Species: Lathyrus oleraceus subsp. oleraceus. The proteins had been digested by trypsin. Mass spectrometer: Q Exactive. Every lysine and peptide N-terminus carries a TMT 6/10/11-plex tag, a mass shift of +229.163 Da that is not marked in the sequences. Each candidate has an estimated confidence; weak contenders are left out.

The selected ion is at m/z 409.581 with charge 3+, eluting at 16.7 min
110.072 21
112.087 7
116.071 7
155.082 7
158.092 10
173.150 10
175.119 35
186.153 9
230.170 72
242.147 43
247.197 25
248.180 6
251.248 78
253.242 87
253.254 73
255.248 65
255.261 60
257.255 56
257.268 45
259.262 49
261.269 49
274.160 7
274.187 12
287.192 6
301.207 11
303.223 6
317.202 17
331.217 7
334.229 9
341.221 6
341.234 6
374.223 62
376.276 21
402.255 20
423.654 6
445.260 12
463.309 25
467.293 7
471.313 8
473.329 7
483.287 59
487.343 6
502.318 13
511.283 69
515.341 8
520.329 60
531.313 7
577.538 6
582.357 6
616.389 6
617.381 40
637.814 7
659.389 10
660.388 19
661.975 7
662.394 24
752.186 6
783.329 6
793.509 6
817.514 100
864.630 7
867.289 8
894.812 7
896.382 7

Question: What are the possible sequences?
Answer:
* SGHVPGSK (prob. 99%)

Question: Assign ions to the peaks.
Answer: {"whole tag": 230.170, "b3": 511.283, "b2": 374.223, "y3": 520.329, "a3": 483.287, "y4": 617.381, "y2": 463.309, "y1": 376.276, "H immonium": 110.072, "b1": 317.202, "y3-H2O": 502.318}

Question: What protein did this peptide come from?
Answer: Sulfurtransferase (KIW84_010268, A0A9D4YKE6, Pisum sativum), residues 284 to 291.

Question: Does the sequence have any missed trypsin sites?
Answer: Missed cleavages: none.